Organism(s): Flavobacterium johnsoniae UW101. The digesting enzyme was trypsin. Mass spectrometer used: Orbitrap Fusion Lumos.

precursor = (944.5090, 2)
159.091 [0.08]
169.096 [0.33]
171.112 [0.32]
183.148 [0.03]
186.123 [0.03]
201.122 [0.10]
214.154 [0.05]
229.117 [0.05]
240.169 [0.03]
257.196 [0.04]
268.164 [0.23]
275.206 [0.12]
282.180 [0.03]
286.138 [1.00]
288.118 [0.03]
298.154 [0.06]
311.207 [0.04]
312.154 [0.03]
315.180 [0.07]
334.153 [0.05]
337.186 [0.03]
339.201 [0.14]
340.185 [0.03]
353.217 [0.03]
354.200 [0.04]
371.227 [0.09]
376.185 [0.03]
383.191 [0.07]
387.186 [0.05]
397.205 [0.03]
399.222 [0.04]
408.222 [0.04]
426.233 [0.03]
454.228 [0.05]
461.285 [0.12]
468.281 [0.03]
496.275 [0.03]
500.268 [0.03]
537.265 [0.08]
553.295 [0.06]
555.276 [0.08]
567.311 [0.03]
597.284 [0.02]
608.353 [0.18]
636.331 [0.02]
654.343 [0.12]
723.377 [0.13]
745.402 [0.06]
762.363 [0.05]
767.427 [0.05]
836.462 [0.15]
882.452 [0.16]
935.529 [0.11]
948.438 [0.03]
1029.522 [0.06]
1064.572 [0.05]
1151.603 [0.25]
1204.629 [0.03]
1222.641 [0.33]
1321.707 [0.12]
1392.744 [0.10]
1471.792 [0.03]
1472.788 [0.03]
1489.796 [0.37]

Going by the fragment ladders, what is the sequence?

Precursor at m/z 944.5090 and 2+, hence neutral mass 1887.003 Da.

y ions, from the C-terminus, starting at water plus a proton (19.018):
y2 275.206: +256.188 = a gap consistent with K + K
y3 461.285: +186.079 = W
y4 608.353: +147.068 = F
y5 723.377: +115.024 = D
y6 836.462: +113.085 = L/I
y7 935.529: +99.067 = V
y8 1064.572: +129.043 = E
y9 1151.603: +87.031 = S
y10 1222.641: +71.038 = A
y11 1321.707: +99.066 = V
y12 1392.744: +71.037 = A
y13 1489.796: +97.052 = P
Mass difference, last y ion to MH+: 398.21 = a gap of unknown composition

The b series is read from the N-terminus and starts from a proton (1.007):
b2 171.112: +170.105 = tentatively A + V, or G + L/I, order unknown
b3 286.138: +115.026 = D
b4 399.222: +113.084 = L/I
b5 496.275: +97.053 = P
b6 567.311: +71.036 = A

Sequence with mass gaps: (170.105 Da)DLPAVASEVLDFW(256.188 Da). Any L could be I.

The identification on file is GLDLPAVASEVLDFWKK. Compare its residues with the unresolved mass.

170.105 = GL (calculated 170.106)
256.188 = KK (calculated 256.190)
The peptide's calculated mass is 1887.014 Da.

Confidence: almost certain
Peak identities: 275.21 = y2 +KK, 461.29 = y3 +W, 608.35 = y4 +F, 723.38 = y5 +D, 836.46 = y6 +L, 935.53 = y7 +V, 1064.57 = y8 +E, 1151.60 = y9 +S, 1222.64 = y10 +A, 1321.71 = y11 +V, 1392.74 = y12 +A, 1489.80 = y13 +P, 745.40 = y13^2+, 171.11 = b2 +GL, 286.14 = b3 +D, 399.22 = b4 +L, 496.28 = b5 +P, 567.31 = b6 +A, 257.20 = y2-H2O, 1204.63 = y10-H2O, 1471.79 = y13-H2O, 371.23 = a4, 468.28 = a5, 169.10 = int(PA), 201.12 = int(LD-CO), 229.12 = int(LD), 268.16 = int(PAV), 282.18 = int(LPA), 288.12 = int(ASE), 315.18 = int(WK), 334.15 = int(FW), 339.20 = int(PAVA), 376.19 = int(LDF), 387.19 = int(VASE), 397.21 = int(DLPA), 426.23 = int(PAVAS), 555.28 = int(PAVASE), 159.09 = imm W, 1472.79 = y13-H2O M+1